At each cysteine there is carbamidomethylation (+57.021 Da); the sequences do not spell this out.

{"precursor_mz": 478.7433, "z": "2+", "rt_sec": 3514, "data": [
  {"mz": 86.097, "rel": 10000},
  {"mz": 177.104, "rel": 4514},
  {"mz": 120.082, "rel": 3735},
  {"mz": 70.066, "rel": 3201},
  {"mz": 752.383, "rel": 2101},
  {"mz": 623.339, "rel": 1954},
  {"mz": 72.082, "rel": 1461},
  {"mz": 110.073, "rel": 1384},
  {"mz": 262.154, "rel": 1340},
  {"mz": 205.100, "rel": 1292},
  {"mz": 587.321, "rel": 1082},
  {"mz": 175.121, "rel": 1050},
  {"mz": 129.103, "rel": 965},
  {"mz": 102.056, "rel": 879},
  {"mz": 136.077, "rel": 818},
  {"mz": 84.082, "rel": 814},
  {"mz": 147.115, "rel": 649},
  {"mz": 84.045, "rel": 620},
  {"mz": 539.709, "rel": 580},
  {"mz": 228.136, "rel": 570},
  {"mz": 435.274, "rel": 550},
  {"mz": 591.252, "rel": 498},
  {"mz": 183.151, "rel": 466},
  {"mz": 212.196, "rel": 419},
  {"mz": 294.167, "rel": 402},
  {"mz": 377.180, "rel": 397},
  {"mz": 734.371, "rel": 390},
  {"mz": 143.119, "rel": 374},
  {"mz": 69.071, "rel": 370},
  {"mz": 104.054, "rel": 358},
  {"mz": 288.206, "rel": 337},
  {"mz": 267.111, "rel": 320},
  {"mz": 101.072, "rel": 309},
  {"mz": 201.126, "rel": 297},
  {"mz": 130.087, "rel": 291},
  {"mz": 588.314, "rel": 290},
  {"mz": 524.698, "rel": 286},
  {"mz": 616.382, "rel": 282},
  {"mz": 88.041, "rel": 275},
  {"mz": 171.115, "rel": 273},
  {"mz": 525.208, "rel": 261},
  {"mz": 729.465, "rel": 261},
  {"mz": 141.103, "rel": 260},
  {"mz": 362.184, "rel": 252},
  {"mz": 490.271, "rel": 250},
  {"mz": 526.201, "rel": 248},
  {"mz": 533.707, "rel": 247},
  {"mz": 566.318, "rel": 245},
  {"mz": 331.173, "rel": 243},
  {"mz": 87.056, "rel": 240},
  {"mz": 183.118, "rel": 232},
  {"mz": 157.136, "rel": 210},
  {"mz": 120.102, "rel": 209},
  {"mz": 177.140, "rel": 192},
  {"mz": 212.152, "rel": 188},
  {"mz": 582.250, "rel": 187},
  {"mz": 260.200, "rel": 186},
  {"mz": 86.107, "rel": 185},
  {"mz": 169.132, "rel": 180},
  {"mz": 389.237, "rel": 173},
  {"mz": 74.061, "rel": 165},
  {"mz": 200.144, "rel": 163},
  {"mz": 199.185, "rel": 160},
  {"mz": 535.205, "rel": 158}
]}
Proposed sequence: GFEGMFIR
Reliability: near certain, 99%
Next best: none
Mods: none | Explained intensity: 55% | Taxon: Homo sapiens | Observed mass: 955.472 Da | Specificity: one end was not made by the enzyme
Fragment ions: y1 = 175.121; y2 = 288.206; y3 = 435.274; y4 = 566.318; y5 = 623.339; y6 = 752.383; b2 = 205.100; y6-H2O = 734.371; a2 = 177.104; imm E-H2O = 84.045; imm L/I = 86.097; imm E = 102.056; imm M = 104.054; imm F = 120.082

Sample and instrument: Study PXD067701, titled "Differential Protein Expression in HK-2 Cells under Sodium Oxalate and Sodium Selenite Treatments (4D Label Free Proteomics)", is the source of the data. The sample was taken from Homo sapiens. Conditions of this sample: strain: HK-2; material: cells. enzyme=trypsin. Fragmentation by HCD; spectra measured on Q Exactive.